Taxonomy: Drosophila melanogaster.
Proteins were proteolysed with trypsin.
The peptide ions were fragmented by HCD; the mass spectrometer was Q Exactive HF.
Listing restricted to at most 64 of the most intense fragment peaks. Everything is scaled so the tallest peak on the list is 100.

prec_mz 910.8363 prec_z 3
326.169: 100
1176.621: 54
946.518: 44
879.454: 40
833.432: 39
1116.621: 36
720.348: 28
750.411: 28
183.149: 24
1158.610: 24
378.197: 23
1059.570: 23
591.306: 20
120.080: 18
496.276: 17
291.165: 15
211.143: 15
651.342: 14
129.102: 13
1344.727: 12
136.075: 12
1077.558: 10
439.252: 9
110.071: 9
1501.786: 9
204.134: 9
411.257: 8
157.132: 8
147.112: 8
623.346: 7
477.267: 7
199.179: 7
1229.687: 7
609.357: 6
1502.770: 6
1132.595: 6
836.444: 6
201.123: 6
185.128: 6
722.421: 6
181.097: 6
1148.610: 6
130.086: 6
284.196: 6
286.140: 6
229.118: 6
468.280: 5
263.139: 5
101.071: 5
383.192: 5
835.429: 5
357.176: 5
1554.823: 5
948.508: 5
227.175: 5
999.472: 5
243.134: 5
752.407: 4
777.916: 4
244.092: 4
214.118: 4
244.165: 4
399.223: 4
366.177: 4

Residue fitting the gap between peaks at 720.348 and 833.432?
Peak-to-peak difference 113.084; matches leucine or isoleucine (L/I), residue mass 113.084.

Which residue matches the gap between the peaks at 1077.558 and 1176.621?
It works out to 99.063, which fits valine (V) (residue mass 99.068).

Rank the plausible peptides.
- ALSEIHVEPTVPIDIGIIIENVSSGK (99%)

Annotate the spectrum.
{"110.071": "imm H", "129.102": "y1-H2O", "130.086": "y1-NH3", "147.112": "y1", "157.132": "a2", "183.149": "int PI-CO", "185.128": "b2", "199.179": "int II-CO", "201.123": "int LS", "204.134": "y2", "211.143": "int PI", "214.118": "int NV", "227.175": "int II", "229.118": "int VE", "243.134": "int EI", "244.092": "int EN", "244.165": "a3", "284.196": "int IGI", "286.140": "int DIG", "291.165": "y3", "326.169": "int VEP", "357.176": "int IEN", "366.177": "int HVE", "378.197": "y4", "383.192": "b4-H2O", "399.223": "int IDIG", "411.257": "int TVPI", "439.252": "int PIDI", "477.267": "y5", "496.276": "b5-H2O", "591.306": "y6", "609.357": "int PIDIGI", "623.346": "a6", "651.342": "b6", "720.348": "y7", "722.421": "a7", "750.411": "b7", "833.432": "y8", "836.444": "b16 2+", "879.454": "b8", "946.518": "y9", "1077.558": "b10", "1116.621": "y11", "1158.610": "b11-H2O", "1176.621": "b11", "1344.727": "y13", "1501.786": "b14"}

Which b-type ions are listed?
b2, b6, b7, b8, b10, b11, b14 and b16.

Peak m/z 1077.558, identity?
The ion b10 gives the peak at m/z 1077.558; it corresponds to the first 10 residues (ALSEIHVEPT), charge 1+.

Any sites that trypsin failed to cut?
None were missed.